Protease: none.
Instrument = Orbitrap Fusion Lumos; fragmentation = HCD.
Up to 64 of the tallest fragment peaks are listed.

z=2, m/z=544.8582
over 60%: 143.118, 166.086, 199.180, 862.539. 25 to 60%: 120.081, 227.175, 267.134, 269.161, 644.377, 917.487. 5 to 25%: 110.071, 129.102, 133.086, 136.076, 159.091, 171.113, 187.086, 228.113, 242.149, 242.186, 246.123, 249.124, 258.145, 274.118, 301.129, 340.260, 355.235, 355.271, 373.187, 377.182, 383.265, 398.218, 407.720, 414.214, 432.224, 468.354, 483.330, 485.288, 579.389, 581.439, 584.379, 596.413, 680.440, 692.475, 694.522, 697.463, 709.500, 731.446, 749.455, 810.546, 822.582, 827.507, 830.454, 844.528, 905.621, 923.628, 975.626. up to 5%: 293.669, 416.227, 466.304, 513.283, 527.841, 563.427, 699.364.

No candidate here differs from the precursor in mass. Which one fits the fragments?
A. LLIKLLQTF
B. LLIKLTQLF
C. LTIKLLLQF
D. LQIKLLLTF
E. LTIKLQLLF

Answer: A, LLIKLLQTF.

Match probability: 0.99
Ion assignments: 166.086 = y1 | 267.134 = y2 | 749.455 = y6 | 862.539 = y7 | 975.626 = y8 | 227.175 = b2 | 340.260 = b3 | 468.354 = b4 | 581.439 = b5 | 694.522 = b6 | 822.582 = b7 | 923.628 = b8 | 249.124 = y2-H2O | 377.182 = y3-H2O | 731.446 = y6-H2O | 844.528 = y7-H2O | 563.427 = b5-H2O | 905.621 = b8-H2O | 199.180 = a2 | 242.149 = int(LQ) | 242.186 = int(IK) | 355.235 = int(LLQ) | 355.271 = int(LIK) | 483.330 = int(KLLQ) | 120.081 = imm(F)
Likely co-fragmented peptide: GLSWVLYHL (2+, m/z 544.30): 171.113 = b2 | 258.145 = b3 | 269.161 = y2 | 432.224 = y3 | 644.377 = y5 | 830.454 = y6 | 917.487 = y7